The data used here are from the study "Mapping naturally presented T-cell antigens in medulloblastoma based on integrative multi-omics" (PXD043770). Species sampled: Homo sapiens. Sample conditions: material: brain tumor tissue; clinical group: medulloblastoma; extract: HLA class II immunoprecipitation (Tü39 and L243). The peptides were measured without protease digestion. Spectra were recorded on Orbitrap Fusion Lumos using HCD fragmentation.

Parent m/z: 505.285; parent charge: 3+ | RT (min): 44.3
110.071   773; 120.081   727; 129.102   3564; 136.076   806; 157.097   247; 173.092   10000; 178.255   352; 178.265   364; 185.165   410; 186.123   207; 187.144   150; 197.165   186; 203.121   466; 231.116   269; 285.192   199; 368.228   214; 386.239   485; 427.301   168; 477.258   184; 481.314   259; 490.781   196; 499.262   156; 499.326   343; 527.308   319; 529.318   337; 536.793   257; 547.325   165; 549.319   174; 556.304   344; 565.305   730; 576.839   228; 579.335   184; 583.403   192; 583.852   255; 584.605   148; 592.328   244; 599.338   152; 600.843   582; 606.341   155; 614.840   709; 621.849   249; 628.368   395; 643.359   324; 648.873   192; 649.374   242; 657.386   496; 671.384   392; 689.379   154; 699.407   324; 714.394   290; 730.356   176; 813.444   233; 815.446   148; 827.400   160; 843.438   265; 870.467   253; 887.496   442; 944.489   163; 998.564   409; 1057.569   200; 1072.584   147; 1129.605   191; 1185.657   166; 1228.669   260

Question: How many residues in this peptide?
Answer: The peptide is 15 residues long.

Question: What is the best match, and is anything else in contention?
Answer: GVKTIEANGKMVIPG [secure, 99%]

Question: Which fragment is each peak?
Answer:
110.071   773 [?]; 120.081   727 [?]; 129.102   3564 [a2]; 136.076   806 [?]; 157.097   247 [b2]; 173.092   10000 [y2]; 178.255   352 [?]; 178.265   364 [?]; 185.165   410 [?]; 186.123   207 [internal GK]; 187.144   150 [?]; 197.165   186 [?]; 203.121   466 [internal MV-CO]; 231.116   269 [internal MV]; 285.192   199 [b3]; 368.228   214 [b4-H2O]; 386.239   485 [b4]; 427.301   168 [?]; 477.258   184 [?]; 481.314   259 [b5-H2O]; 490.781   196 [b10-H2O^2]; 499.262   156 [y10-H2O^2]; 499.326   343 [b5]; 527.308   319 [?]; 529.318   337 [?]; 536.793   257 [?]; 547.325   165 [?]; 549.319   174 [?]; 556.304   344 [b11-H2O^2]; 565.305   730 [b11^2]; 576.839   228 [?]; 579.335   184 [?]; 583.403   192 [?]; 583.852   255 [?]; 584.605   148 [?]; 592.328   244 [?]; 599.338   152 [?]; 600.843   582 [?]; 606.341   155 [?]; 614.840   709 [b12^2]; 621.849   249 [?]; 628.368   395 [b6]; 643.359   324 [?]; 648.873   192 [?]; 649.374   242 [?]; 657.386   496 [?]; 671.384   392 [b13^2]; 689.379   154 [?]; 699.407   324 [b7]; 714.394   290 [?]; 730.356   176 [?]; 813.444   233 [b8]; 815.446   148 [y8]; 827.400   160 [?]; 843.438   265 [?]; 870.467   253 [b9]; 887.496   442 [?]; 944.489   163 [?]; 998.564   409 [b10]; 1057.569   200 [?]; 1072.584   147 [?]; 1129.605   191 [b11]; 1185.657   166 [?]; 1228.669   260 [b12]

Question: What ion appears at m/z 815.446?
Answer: m/z 815.446 is identified as y8, representing the last 8 residues (NGKMVIPG), charge 1+.

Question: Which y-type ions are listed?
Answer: y2 and y8.

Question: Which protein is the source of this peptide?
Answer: Dihydropyrimidinase-related protein 3 (DPYSL3, Q14195), residues 54 to 68.

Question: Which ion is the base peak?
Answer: The peak at m/z 173.092 is assigned to y2, which represents the last 2 residues (PG), charge 1+.